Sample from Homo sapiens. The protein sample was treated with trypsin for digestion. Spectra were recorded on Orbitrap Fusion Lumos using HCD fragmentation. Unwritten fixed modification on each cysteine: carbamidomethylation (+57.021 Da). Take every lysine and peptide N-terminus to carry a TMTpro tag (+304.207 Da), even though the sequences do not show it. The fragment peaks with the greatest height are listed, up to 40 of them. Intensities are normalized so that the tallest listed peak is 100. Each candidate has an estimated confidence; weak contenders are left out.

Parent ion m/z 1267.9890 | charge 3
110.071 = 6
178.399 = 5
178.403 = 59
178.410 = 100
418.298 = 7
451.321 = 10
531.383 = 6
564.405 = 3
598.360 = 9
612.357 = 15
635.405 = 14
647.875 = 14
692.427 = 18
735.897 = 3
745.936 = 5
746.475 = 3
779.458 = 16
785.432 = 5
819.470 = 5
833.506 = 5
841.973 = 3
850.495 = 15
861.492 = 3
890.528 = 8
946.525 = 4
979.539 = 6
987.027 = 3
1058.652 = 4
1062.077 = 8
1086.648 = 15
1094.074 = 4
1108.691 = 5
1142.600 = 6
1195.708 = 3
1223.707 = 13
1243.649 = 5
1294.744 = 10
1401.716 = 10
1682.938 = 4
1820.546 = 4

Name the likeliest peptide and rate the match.
LLSQSGPVHAPVFTM(+15.99)SVDVDGTTYEASGPSK - 0.99

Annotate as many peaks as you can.
451.321,y1
635.405,y3
692.427,y4
779.458,y5
850.495,y6
979.539,y7
1142.600,y8
1243.649,y9
1401.716,y11
418.298,b1
531.383,b2
746.475,b4
833.506,b5
890.528,b6
1086.648,b8
1223.707,b9
612.357,b9++
1294.744,b10
647.875,b10++
745.936,b12++
819.470,b13++
987.027,b16++
1094.074,b18++
1058.652,a8
1195.708,a9
110.071,immonium H